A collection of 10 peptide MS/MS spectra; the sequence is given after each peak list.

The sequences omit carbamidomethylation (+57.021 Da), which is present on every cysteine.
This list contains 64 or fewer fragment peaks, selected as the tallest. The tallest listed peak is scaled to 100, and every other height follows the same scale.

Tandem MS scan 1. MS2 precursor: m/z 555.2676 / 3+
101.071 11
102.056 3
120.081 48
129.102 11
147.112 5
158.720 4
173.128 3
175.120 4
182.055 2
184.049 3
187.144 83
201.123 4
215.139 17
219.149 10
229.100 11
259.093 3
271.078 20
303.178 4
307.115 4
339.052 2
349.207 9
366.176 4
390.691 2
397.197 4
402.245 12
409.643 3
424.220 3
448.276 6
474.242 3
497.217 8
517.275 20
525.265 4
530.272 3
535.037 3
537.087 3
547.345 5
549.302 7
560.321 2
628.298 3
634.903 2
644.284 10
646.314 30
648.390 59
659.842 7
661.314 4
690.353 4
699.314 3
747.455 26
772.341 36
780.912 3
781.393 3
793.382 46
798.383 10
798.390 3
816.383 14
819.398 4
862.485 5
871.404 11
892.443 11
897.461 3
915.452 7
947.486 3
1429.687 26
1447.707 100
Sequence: VHEMFQVFEDVQR
How sure: 99%
Calculated mass: 1662.7824 Da
Share of listed intensity explained: 34%
Bonds covered: 10 of 12
Species: Homo sapiens
Identified fragments:
101.071 11 immonium Q
102.056 3 immonium E
120.081 48 immonium F
129.102 11 unassigned
147.112 5 unassigned
158.720 4 unassigned
173.128 3 unassigned
175.120 4 y1+
182.055 2 unassigned
184.049 3 unassigned
187.144 83 unassigned
201.123 4 unassigned
215.139 17 unassigned
219.149 10 unassigned
229.100 11 unassigned
259.093 3 unassigned
271.078 20 unassigned
303.178 4 y2+
307.115 4 unassigned
339.052 2 unassigned
349.207 9 unassigned
366.176 4 b3+
390.691 2 unassigned
397.197 4 y6++
402.245 12 y3+
409.643 3 unassigned
424.220 3 unassigned
448.276 6 unassigned
474.242 3 unassigned
497.217 8 b4+
517.275 20 y4+
525.265 4 unassigned
530.272 3 unassigned
535.037 3 unassigned
537.087 3 unassigned
547.345 5 unassigned
549.302 7 unassigned
560.321 2 unassigned
628.298 3 y5-H2O+
634.903 2 unassigned
644.284 10 b5+
646.314 30 y5+
648.390 59 unassigned
659.842 7 unassigned
661.314 4 unassigned
690.353 4 unassigned
699.314 3 unassigned
747.455 26 unassigned
772.341 36 b6+
780.912 3 unassigned
781.393 3 unassigned
793.382 46 y6+
798.383 10 unassigned
798.390 3 unassigned
816.383 14 unassigned
819.398 4 unassigned
862.485 5 unassigned
871.404 11 b7+
892.443 11 y7+
897.461 3 unassigned
915.452 7 unassigned
947.486 3 unassigned
1429.687 26 unassigned
1447.707 100 unassigned

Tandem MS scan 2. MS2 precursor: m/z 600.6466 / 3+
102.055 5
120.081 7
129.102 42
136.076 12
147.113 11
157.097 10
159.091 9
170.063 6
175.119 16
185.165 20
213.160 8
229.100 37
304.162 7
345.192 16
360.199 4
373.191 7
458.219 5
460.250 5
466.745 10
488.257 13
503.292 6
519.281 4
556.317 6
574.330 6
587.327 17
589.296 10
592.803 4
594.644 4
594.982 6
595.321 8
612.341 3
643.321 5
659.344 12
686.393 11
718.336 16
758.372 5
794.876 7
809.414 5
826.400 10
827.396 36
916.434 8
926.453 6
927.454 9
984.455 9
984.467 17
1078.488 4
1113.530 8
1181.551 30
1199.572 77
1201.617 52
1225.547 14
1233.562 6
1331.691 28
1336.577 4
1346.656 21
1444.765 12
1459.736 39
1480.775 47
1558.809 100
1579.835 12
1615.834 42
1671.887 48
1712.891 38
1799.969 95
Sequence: SPGNLTEREELAGSLAR
How sure: 99%
Calculated mass: 1798.9173 Da
Share of listed intensity explained: 26%
Bonds covered: 9 of 16
Species: Homo sapiens
Identified fragments:
102.055 5 immonium E
120.081 7 unassigned
129.102 42 unassigned
136.076 12 unassigned
147.113 11 unassigned
157.097 10 a2+
159.091 9 unassigned
170.063 6 unassigned
175.119 16 y1+
185.165 20 unassigned
213.160 8 unassigned
229.100 37 unassigned
304.162 7 unassigned
345.192 16 unassigned
360.199 4 unassigned
373.191 7 unassigned
458.219 5 unassigned
460.250 5 unassigned
466.745 10 unassigned
488.257 13 unassigned
503.292 6 y5+
519.281 4 unassigned
556.317 6 y6-H2O+
574.330 6 y6+
587.327 17 unassigned
589.296 10 unassigned
592.803 4 unassigned
594.644 4 p-H2O+++
594.982 6 p-H2O+++ isotope
595.321 8 p-H2O+++ 2nd isotope
612.341 3 unassigned
643.321 5 unassigned
659.344 12 unassigned
686.393 11 unassigned
718.336 16 unassigned
758.372 5 unassigned
794.876 7 unassigned
809.414 5 unassigned
826.400 10 unassigned
827.396 36 unassigned
916.434 8 unassigned
926.453 6 unassigned
927.454 9 unassigned
984.455 9 unassigned
984.467 17 b9+
1078.488 4 unassigned
1113.530 8 unassigned
1181.551 30 unassigned
1199.572 77 unassigned
1201.617 52 unassigned
1225.547 14 unassigned
1233.562 6 unassigned
1331.691 28 y12+
1336.577 4 unassigned
1346.656 21 unassigned
1444.765 12 y13+
1459.736 39 unassigned
1480.775 47 unassigned
1558.809 100 y14+
1579.835 12 unassigned
1615.834 42 y15+
1671.887 48 unassigned
1712.891 38 y16+
1799.969 95 unassigned

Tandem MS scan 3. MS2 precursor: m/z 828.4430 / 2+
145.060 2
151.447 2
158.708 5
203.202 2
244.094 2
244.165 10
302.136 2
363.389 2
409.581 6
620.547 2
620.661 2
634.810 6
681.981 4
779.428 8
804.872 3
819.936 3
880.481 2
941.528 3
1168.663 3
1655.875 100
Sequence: AGDMLNLALKEQQPK
How sure: 90%
Calculated mass: 1654.8712 Da
Share of listed intensity explained: 72%
Bonds covered: 4 of 14
Species: Homo sapiens
Identified fragments:
145.060 2 unassigned
151.447 2 unassigned
158.708 5 unassigned
203.202 2 unassigned
244.094 2 b3+
244.165 10 y2+
302.136 2 unassigned
363.389 2 unassigned
409.581 6 unassigned
620.547 2 unassigned
620.661 2 unassigned
634.810 6 unassigned
681.981 4 unassigned
779.428 8 unassigned
804.872 3 unassigned
819.936 3 p-NH3++
880.481 2 unassigned
941.528 3 y8+
1168.663 3 y10+
1655.875 100 p+

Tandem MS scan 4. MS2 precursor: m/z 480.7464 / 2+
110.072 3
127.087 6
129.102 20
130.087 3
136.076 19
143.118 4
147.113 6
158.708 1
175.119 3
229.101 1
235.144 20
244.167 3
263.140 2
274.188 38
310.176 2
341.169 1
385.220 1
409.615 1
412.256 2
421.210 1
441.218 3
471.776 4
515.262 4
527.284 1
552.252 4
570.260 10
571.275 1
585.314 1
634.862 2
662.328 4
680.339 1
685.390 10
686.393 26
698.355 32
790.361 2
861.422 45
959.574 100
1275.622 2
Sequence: VYKEMYK
How sure: 99%
Calculated mass: 959.4786 Da
Share of listed intensity explained: 44%
Bonds covered: 6 of 6
Identified fragments:
110.072 3 unassigned
127.087 6 unassigned
129.102 20 y1-H2O+
130.087 3 y1-NH3+
136.076 19 immonium Y
143.118 4 unassigned
147.113 6 y1+
158.708 1 unassigned
175.119 3 unassigned
229.101 1 unassigned
235.144 20 a2+
244.167 3 unassigned
263.140 2 b2+
274.188 38 unassigned
310.176 2 y2+
341.169 1 y5-NH3++
385.220 1 unassigned
409.615 1 unassigned
412.256 2 unassigned
421.210 1 internal-YKE
441.218 3 y3+
471.776 4 unassigned
515.262 4 unassigned
527.284 1 unassigned
552.252 4 y4-H2O+
570.260 10 y4+
571.275 1 unassigned
585.314 1 unassigned
634.862 2 unassigned
662.328 4 unassigned
680.339 1 y5-H2O+
685.390 10 unassigned
686.393 26 unassigned
698.355 32 y5+
790.361 2 unassigned
861.422 45 y6+
959.574 100 unassigned
1275.622 2 unassigned

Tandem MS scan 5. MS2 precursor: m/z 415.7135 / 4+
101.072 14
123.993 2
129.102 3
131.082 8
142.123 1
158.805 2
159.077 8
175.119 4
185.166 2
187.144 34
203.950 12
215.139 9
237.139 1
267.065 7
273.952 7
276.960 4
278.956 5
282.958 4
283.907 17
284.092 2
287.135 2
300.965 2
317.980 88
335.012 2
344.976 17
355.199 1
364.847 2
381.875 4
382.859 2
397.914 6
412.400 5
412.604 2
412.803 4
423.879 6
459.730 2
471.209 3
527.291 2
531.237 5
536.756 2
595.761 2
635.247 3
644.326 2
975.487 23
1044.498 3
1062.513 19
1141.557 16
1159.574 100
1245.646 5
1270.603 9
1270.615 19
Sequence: TISAQPSGPSHRHER
How sure: 99%
Calculated mass: 1658.8237 Da
Share of listed intensity explained: 49%
Bonds covered: 6 of 14
Species: Homo sapiens
Identified fragments:
101.072 14 immonium Q
123.993 2 unassigned
129.102 3 unassigned
131.082 8 internal-SA-CO
142.123 1 unassigned
158.805 2 unassigned
159.077 8 internal-SA
175.119 4 y1+
185.166 2 unassigned
187.144 34 a2+
203.950 12 unassigned
215.139 9 b2+
237.139 1 unassigned
267.065 7 unassigned
273.952 7 unassigned
276.960 4 unassigned
278.956 5 unassigned
282.958 4 unassigned
283.907 17 unassigned
284.092 2 unassigned
287.135 2 y2-NH3+
300.965 2 unassigned
317.980 88 unassigned
335.012 2 unassigned
344.976 17 unassigned
355.199 1 b4-H2O+
364.847 2 unassigned
381.875 4 unassigned
382.859 2 unassigned
397.914 6 unassigned
412.400 5 unassigned
412.604 2 unassigned
412.803 4 unassigned
423.879 6 unassigned
459.730 2 unassigned
471.209 3 unassigned
527.291 2 unassigned
531.237 5 unassigned
536.756 2 unassigned
595.761 2 unassigned
635.247 3 unassigned
644.326 2 y11++
975.487 23 y8+
1044.498 3 unassigned
1062.513 19 y9+
1141.557 16 y10-H2O+
1159.574 100 y10+
1245.646 5 unassigned
1270.603 9 y11-NH3+
1270.615 19 unassigned

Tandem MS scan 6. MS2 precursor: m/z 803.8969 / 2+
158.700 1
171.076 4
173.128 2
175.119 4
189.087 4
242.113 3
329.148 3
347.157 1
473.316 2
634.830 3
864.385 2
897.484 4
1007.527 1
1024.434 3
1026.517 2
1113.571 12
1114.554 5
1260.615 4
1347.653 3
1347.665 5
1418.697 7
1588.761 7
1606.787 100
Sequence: TSASFSENFYGLKR
How sure: 99%
Calculated mass: 1605.7787 Da
Share of listed intensity explained: 85%
Bonds covered: 8 of 13
Species: Homo sapiens
Identified fragments:
158.700 1 unassigned
171.076 4 b2-H2O+
173.128 2 unassigned
175.119 4 y1+
189.087 4 b2+
242.113 3 b3-H2O+
329.148 3 b4-H2O+
347.157 1 b4+
473.316 2 y4+
634.830 3 unassigned
864.385 2 unassigned
897.484 4 y7+
1007.527 1 unassigned
1024.434 3 unassigned
1026.517 2 y8+
1113.571 12 y9+
1114.554 5 unassigned
1260.615 4 y10+
1347.653 3 unassigned
1347.665 5 y11+
1418.697 7 y12+
1588.761 7 unassigned
1606.787 100 p+

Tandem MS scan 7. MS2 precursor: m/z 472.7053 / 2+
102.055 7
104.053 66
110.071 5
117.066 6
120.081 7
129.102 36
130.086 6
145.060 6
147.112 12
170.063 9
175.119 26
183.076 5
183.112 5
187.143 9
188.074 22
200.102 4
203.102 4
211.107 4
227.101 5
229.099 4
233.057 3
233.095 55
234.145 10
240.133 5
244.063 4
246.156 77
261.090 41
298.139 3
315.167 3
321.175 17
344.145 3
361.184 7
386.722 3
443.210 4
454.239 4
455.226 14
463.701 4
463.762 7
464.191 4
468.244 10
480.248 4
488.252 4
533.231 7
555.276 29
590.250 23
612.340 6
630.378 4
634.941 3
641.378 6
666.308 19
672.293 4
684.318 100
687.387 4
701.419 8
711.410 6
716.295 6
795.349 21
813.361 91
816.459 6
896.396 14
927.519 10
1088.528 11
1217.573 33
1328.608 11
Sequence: MEESFSSK
How sure: 99%
Calculated mass: 943.3957 Da
Share of listed intensity explained: 56%
Bonds covered: 7 of 7
Species: Homo sapiens
Identified fragments:
102.055 7 immonium E
104.053 66 immonium M
110.071 5 unassigned
117.066 6 unassigned
120.081 7 immonium F
129.102 36 y1-H2O+
130.086 6 y1-NH3+
145.060 6 unassigned
147.112 12 y1+
170.063 9 unassigned
175.119 26 unassigned
183.076 5 unassigned
183.112 5 unassigned
187.143 9 unassigned
188.074 22 unassigned
200.102 4 unassigned
203.102 4 unassigned
211.107 4 unassigned
227.101 5 unassigned
229.099 4 unassigned
233.057 3 unassigned
233.095 55 a2+
234.145 10 y2+
240.133 5 unassigned
244.063 4 unassigned
246.156 77 unassigned
261.090 41 b2+
298.139 3 unassigned
315.167 3 unassigned
321.175 17 y3+
344.145 3 unassigned
361.184 7 unassigned
386.722 3 unassigned
443.210 4 unassigned
454.239 4 unassigned
455.226 14 unassigned
463.701 4 p-H2O++
463.762 7 unassigned
464.191 4 p-NH3++
468.244 10 y4+
480.248 4 unassigned
488.252 4 unassigned
533.231 7 unassigned
555.276 29 y5+
590.250 23 unassigned
612.340 6 unassigned
630.378 4 unassigned
634.941 3 unassigned
641.378 6 unassigned
666.308 19 y6-H2O+
672.293 4 unassigned
684.318 100 y6+
687.387 4 unassigned
701.419 8 unassigned
711.410 6 unassigned
716.295 6 unassigned
795.349 21 y7-H2O+
813.361 91 y7+
816.459 6 unassigned
896.396 14 unassigned
927.519 10 unassigned
1088.528 11 unassigned
1217.573 33 unassigned
1328.608 11 unassigned

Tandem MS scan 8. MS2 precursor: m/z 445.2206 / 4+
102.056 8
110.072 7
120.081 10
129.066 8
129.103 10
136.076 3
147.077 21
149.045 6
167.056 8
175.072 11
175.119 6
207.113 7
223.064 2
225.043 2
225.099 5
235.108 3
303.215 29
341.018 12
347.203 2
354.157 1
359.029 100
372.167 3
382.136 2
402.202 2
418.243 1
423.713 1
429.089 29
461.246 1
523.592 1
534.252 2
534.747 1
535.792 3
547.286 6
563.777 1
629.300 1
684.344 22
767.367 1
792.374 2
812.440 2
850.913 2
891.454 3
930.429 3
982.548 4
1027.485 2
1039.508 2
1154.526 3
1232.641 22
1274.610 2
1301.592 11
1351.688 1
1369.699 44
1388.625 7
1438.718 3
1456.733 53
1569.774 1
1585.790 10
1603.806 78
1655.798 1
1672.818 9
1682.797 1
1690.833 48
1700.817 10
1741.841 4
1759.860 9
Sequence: SSFSHYSGLKHEDKR
How sure: 99%
Calculated mass: 1776.8543 Da
Share of listed intensity explained: 62%
Bonds covered: 12 of 14
Species: Homo sapiens
Identified fragments:
102.056 8 immonium E
110.072 7 immonium H
120.081 10 immonium F
129.066 8 unassigned
129.103 10 unassigned
136.076 3 immonium Y
147.077 21 a2+
149.045 6 unassigned
167.056 8 unassigned
175.072 11 b2+
175.119 6 y1+
207.113 7 internal-SF-CO
223.064 2 unassigned
225.043 2 unassigned
225.099 5 internal-SH
235.108 3 internal-SF
303.215 29 y2+
341.018 12 unassigned
347.203 2 unassigned
354.157 1 internal-FSH-H2O
359.029 100 unassigned
372.167 3 internal-FSH
382.136 2 internal-HED
402.202 2 unassigned
418.243 1 y3+
423.713 1 unassigned
429.089 29 unassigned
461.246 1 unassigned
523.592 1 unassigned
534.252 2 unassigned
534.747 1 unassigned
535.792 3 unassigned
547.286 6 y4+
563.777 1 unassigned
629.300 1 unassigned
684.344 22 y5+
767.367 1 unassigned
792.374 2 unassigned
812.440 2 y6+
850.913 2 unassigned
891.454 3 unassigned
930.429 3 unassigned
982.548 4 y8+
1027.485 2 unassigned
1039.508 2 unassigned
1154.526 3 unassigned
1232.641 22 y10+
1274.610 2 unassigned
1301.592 11 unassigned
1351.688 1 y11-H2O+
1369.699 44 y11+
1388.625 7 unassigned
1438.718 3 y12-H2O+
1456.733 53 y12+
1569.774 1 unassigned
1585.790 10 y13-H2O+
1603.806 78 y13+
1655.798 1 unassigned
1672.818 9 y14-H2O+
1682.797 1 unassigned
1690.833 48 y14+
1700.817 10 unassigned
1741.841 4 unassigned
1759.860 9 unassigned

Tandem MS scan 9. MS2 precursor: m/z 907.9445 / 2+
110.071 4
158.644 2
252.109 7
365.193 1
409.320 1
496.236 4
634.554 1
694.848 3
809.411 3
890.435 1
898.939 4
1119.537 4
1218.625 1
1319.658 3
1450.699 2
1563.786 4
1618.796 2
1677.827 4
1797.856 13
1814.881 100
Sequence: HNLMTVEQNNGSSQKK
How sure: 90%
Calculated mass: 1813.8741 Da
Share of listed intensity explained: 84%
Bonds covered: 6 of 15
Species: Homo sapiens
Identified fragments:
110.071 4 immonium H
158.644 2 unassigned
252.109 7 b2+
365.193 1 b3+
409.320 1 unassigned
496.236 4 b4+
634.554 1 unassigned
694.848 3 unassigned
809.411 3 unassigned
890.435 1 unassigned
898.939 4 p-H2O++
1119.537 4 y10+
1218.625 1 y11+
1319.658 3 y12+
1450.699 2 y13+
1563.786 4 y14+
1618.796 2 unassigned
1677.827 4 y15+
1797.856 13 unassigned
1814.881 100 p+

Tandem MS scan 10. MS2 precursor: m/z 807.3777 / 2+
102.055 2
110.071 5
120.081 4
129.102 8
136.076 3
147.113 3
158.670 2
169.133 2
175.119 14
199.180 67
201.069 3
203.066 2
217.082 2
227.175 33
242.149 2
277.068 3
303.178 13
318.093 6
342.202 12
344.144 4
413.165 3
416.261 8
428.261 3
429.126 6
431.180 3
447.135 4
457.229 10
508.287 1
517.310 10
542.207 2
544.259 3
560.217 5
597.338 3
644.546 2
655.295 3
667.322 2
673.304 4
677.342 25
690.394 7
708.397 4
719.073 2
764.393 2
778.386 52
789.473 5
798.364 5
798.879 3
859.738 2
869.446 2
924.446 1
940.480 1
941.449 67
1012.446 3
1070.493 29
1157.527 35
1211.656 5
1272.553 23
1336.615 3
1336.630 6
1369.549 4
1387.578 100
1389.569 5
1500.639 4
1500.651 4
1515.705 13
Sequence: LLDDSEYTCTIQR
How sure: 99%
Calculated mass: 1612.7403 Da
Share of listed intensity explained: 81%
Bonds covered: 12 of 12
Species: Homo sapiens
Identified fragments:
102.055 2 immonium E
110.071 5 unassigned
120.081 4 unassigned
129.102 8 unassigned
136.076 3 immonium Y
147.113 3 unassigned
158.670 2 unassigned
169.133 2 unassigned
175.119 14 y1+
199.180 67 a2+
201.069 3 unassigned
203.066 2 internal-DS
217.082 2 internal-SE
227.175 33 b2+
242.149 2 internal-IQ
277.068 3 unassigned
303.178 13 y2+
318.093 6 internal-DDS
342.202 12 b3+
344.144 4 internal-LDD
413.165 3 unassigned
416.261 8 y3+
428.261 3 unassigned
429.126 6 unassigned
431.180 3 internal-LDDS
447.135 4 internal-DDSE
457.229 10 b4+
508.287 1 unassigned
517.310 10 y4+
542.207 2 unassigned
544.259 3 b5+
560.217 5 unassigned
597.338 3 unassigned
644.546 2 unassigned
655.295 3 b6-H2O+
667.322 2 unassigned
673.304 4 b6+
677.342 25 y5+
690.394 7 unassigned
708.397 4 unassigned
719.073 2 unassigned
764.393 2 unassigned
778.386 52 y6+
789.473 5 unassigned
798.364 5 p-H2O++
798.879 3 unassigned
859.738 2 unassigned
869.446 2 unassigned
924.446 1 unassigned
940.480 1 unassigned
941.449 67 y7+
1012.446 3 unassigned
1070.493 29 y8+
1157.527 35 y9+
1211.656 5 unassigned
1272.553 23 y10+
1336.615 3 unassigned
1336.630 6 unassigned
1369.549 4 unassigned
1387.578 100 y11+
1389.569 5 unassigned
1500.639 4 unassigned
1500.651 4 y12+
1515.705 13 unassigned

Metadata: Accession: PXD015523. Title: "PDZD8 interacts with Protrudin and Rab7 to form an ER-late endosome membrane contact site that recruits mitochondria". Sample organism: Homo sapiens. DSP-crosslinked HCT116 lysates; antibody pull-down on protein G magnetic beads, on-column trypsin digestion, C18 StageTips; 50 cm PepMap column, 140 min gradient, Q Exactive Plus, data-dependent top-10 HCD; MaxQuant/Andromeda peak lists. Digestion was done with trypsin. These spectra were measured on Q Exactive Plus. Processing: isotope clusters collapsed and converted to charge 1; other peaks left as measured.